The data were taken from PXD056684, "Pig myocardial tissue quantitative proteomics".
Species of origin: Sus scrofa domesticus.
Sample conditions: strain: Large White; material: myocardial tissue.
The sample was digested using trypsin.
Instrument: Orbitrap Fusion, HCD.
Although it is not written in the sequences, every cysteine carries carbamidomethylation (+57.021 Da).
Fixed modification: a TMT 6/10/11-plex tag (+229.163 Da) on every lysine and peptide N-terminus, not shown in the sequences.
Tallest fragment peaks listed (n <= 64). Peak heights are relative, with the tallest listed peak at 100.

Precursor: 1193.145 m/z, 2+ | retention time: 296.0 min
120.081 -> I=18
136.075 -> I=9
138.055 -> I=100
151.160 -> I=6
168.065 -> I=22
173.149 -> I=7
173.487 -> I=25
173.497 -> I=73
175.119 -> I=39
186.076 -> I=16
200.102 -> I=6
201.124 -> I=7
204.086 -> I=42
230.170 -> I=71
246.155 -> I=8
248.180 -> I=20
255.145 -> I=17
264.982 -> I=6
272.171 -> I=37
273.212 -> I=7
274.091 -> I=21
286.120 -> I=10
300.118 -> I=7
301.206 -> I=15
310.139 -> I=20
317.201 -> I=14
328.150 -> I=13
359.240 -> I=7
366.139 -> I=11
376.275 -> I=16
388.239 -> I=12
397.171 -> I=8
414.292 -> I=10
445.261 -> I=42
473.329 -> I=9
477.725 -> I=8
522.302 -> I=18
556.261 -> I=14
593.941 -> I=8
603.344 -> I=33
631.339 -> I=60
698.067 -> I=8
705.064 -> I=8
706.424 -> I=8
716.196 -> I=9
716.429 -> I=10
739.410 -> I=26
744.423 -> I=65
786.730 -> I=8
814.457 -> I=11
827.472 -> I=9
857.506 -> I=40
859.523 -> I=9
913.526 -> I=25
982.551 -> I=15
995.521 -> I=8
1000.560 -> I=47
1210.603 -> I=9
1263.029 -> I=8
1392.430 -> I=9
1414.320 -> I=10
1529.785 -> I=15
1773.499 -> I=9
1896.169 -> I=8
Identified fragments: y1 +R at 175.119 | y2 +P at 272.171 | y6 at 739.410 | b1 +S at 317.201 | b2 +A at 388.239 | b3 +G at 445.261 | b4 +W at 631.339 | b5 +I at 744.423 | b6 +I at 857.506 | y2-NH3 at 255.145 | a4 at 603.344 | a5 at 716.429 | internal PMG at 286.120 | imm Y at 136.075 | cleaved tag at 230.170
Proposed peptide: SAGWIIPMGLLYDQLPEPR, probability 99%
Elemental formula: C108[13C]4H174N25[15N]O29S; Matched intensity: 38%; Bonds covered: 9 of 18; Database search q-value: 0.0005; Measured neutral mass: 2384.275 Da